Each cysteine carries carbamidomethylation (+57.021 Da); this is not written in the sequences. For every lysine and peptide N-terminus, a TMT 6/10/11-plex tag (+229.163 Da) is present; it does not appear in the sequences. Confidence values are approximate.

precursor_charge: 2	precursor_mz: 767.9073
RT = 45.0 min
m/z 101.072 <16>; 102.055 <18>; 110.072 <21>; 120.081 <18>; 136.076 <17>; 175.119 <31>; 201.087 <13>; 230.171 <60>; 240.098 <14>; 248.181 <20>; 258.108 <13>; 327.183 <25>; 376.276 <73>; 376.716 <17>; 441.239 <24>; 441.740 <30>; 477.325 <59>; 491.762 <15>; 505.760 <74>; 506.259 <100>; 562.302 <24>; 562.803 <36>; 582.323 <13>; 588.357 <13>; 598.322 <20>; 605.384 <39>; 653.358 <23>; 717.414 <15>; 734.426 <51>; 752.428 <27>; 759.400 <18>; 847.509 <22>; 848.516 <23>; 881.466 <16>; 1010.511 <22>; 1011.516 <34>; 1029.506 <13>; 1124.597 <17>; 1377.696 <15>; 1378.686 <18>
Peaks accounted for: Imm-E = 102.06 | Imm-F = 120.08 | y1 = 175.12 | intact tag = 230.17 | prec-NH3²⁺ = 759.40 | b8 = 1029.51 | b9-H2O = 1124.60
Proposed peptide: NN(+0.98)LAGAEELFAR
Reliability: less likely
Other candidates: N(+0.98)NLAGAEELFAR [less likely]; DTAQTSVTQAQR [less likely]
Neutral mass: 1533.800 Da

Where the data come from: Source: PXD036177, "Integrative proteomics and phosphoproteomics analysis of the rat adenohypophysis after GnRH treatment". Source species: Rattus norvegicus. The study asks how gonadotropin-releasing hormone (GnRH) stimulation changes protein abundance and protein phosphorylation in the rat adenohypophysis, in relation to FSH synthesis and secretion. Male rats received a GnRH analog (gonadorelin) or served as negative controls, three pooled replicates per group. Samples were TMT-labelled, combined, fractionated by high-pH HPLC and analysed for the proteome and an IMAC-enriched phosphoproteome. Digested with trypsin. Run on Q Exactive HF, fragmented with HCD.